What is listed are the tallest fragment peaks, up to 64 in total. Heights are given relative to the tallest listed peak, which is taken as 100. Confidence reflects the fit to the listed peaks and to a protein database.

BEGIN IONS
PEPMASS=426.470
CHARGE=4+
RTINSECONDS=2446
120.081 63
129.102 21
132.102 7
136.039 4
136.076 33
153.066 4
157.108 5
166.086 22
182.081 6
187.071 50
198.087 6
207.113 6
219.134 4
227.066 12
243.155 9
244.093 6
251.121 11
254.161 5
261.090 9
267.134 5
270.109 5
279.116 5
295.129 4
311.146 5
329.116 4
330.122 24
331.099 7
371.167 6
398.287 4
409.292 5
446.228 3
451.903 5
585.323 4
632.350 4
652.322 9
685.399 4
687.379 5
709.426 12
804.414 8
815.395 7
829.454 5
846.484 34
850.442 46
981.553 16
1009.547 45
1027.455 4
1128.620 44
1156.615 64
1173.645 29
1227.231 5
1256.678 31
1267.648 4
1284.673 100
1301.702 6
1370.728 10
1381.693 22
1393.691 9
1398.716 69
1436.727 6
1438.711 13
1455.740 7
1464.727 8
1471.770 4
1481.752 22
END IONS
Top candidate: RPLWRHYFQNTQG, probability 0.99
Mods: none
Monoisotopic mass: 1701.8488 Da
Matched intensity: 62%
Bond coverage: 7 of 12
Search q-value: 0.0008
Annotated peaks: 120.081 is immonium F; 136.076 is immonium Y; 187.071 is y2-17; 254.161 is b2; 709.426 is b5; 829.454 is b6-17; 846.484 is b6; 981.553 is a7; 1009.547 is b7; 1128.620 is a8; 1156.615 is b8; 1256.678 is a9; 1267.648 is b9-17; 1284.673 is b9; 1370.728 is a10; 1381.693 is b10-17; 1398.716 is b10; 1481.752 is b11-18

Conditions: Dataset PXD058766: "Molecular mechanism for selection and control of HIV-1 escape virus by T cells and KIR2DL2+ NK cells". Organisms in this study: Homo sapiens and Human immunodeficiency virus 1. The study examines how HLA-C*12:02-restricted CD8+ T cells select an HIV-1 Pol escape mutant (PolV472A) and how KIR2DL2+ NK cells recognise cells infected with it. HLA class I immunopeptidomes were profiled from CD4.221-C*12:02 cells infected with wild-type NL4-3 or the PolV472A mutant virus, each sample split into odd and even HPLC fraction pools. Conditions of this sample: strain: CD4.221-C*12:02; material: B lymphoblastoid cells; treatment: HIV-1 NL4-3 PolV472A infection; genotype: virus Pol V472A mutant; time: 3 days post infection; extract: HLA class I peptides (W6/32 immunoprecipitation); fraction: odd fraction pool. The peptides went into the measurement without being digested by a protease. The spectra were recorded on Q Exactive HF.